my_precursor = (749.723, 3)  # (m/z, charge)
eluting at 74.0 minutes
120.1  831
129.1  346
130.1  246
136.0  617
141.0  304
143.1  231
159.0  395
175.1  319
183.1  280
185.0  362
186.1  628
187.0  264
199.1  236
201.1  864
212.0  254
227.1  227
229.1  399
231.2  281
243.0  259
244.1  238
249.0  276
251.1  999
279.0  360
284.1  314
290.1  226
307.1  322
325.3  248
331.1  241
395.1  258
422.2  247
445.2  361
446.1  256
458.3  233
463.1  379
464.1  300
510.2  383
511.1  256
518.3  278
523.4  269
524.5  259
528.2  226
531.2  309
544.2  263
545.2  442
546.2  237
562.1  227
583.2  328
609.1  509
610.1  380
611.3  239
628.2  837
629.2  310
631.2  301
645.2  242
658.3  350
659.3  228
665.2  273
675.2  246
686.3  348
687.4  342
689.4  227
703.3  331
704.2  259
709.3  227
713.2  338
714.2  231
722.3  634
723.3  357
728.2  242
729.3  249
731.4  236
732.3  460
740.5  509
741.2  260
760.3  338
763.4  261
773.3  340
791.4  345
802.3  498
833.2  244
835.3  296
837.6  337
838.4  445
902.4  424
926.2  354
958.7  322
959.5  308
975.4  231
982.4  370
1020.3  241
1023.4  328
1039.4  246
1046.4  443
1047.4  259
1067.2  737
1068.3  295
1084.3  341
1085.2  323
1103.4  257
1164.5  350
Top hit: (+57.02)-KIWAFGPEGTGPNLLVDM(+15.99)TK - 55% / K(+57.02)IWAFGPEGTGPNLLVDM(+15.99)TK - 15% / KIWAFGPE(+57.02)GTGPNLLVDM(+15.99)TK - 10%
The peaks do not settle the modification site.
Measured neutral mass: 2246.147 Da
Explained peaks for the leading candidate:
imm F: 120.1
y6+: 722.3
b1+: 186.1
y5+: 609.1
y9+: 1046.4
imm W: 159.0
y4+: 510.2
y6+ iso1: 723.3
y1-H2O+: 129.1
y15++: 773.3
b6+: 760.3
b5+: 703.3
y12++: 631.2
y7+: 835.3
y2-NH3+: 231.2
b14++: 763.4
y9+ iso1: 1047.4
b3++: 243.0
y3+: 395.1
y10+: 1103.4
y18++: 975.4
a4+: 528.2

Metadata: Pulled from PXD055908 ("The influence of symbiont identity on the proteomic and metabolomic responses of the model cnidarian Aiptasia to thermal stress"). Organism: Exaiptasia diaphana. Experimental condition: material: host tissue fraction (symbionts removed). Protein cleavage by trypsin. Fragment spectra were generated by HCD and measured on Orbitrap Fusion Lumos. Fragment m/z values are accurate only to about 0.5.